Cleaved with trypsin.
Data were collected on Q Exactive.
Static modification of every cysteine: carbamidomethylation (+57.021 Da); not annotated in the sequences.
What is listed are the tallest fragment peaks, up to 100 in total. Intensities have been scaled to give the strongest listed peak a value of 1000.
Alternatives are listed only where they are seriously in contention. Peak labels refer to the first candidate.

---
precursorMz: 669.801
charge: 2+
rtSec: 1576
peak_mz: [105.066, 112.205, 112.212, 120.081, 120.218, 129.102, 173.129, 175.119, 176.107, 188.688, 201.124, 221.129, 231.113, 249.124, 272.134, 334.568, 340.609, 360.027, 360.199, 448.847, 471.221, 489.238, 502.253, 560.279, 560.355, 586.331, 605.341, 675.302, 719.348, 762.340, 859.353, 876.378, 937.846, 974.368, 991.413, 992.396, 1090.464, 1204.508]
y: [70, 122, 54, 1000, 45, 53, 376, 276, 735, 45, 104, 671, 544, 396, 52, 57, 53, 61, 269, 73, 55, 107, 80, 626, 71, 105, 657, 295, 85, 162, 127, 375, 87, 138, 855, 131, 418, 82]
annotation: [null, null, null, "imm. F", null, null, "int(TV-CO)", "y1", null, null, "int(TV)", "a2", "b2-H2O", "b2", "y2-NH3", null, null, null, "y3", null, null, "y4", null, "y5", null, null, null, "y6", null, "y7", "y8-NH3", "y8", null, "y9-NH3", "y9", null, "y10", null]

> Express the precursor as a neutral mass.
Neutral mass = 2 × (m/z − 1.00728) = 1337.587 Da.

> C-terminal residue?
That is arginine (R).

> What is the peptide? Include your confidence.
FTVDNSDAEANR
Chance of being right: 99%

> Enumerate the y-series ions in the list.
y1, y3, y4, y5, y6, y7, y8, y9 and y10.

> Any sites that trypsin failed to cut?
None were missed.

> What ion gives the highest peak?
Peak at m/z 120.081, assigned imm. F: the immonium ion of phenylalanine.